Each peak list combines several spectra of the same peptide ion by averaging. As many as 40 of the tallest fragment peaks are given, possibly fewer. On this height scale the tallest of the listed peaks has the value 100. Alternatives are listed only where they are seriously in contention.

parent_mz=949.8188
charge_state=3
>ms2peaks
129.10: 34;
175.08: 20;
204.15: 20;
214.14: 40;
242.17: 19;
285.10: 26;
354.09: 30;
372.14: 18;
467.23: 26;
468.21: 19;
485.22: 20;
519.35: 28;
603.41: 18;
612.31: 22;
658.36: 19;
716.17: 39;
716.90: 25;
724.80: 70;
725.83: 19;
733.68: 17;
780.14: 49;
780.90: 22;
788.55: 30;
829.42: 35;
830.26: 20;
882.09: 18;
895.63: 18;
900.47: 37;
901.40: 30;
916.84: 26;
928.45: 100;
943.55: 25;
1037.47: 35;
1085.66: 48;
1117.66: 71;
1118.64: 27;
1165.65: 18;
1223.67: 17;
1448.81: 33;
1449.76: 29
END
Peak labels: 175.08 (y1); 214.14 (b2); 285.10 (b3); 354.09 (b4-H2O); 372.14 (b4); 467.23 (b5-H2O); 485.22 (b5); 519.35 (y9 2+); 612.31 (y12 2+); 716.17 (y6); 724.80 (y14 2+); 788.55 (y22 3+ or y15 2+); 829.42 (y7); 830.26 (y7 13C); 882.09 (y17 2+); 900.47 (y8); 916.84 (y26 3+); 1037.47 (y9); 1085.66 (b10); 1117.66 (y21 2+); 1165.65 (y11); 1448.81 (y14); 1449.76 (y14 13C)
Match: VNASIKPM[Oxidation]N[Deamidated]IADQPEGGAHALNINSLR
Conf.: 85%
Next best: VNASIKPM[Oxidation]NIADQ[Deamidated]PEGGAHALNINSLR (confidence 10%)
Mods: oxidation on M8 and deamidation on N9; Elemental formula: C120H199N37O41S; Theoretical neutral mass: 2846.4345 Da; Cleavages seen: 15 of 26

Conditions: Material from Zea mays was analysed. The experiment used HCD for fragmentation. Expect fragment mass errors of up to 0.5 m/z.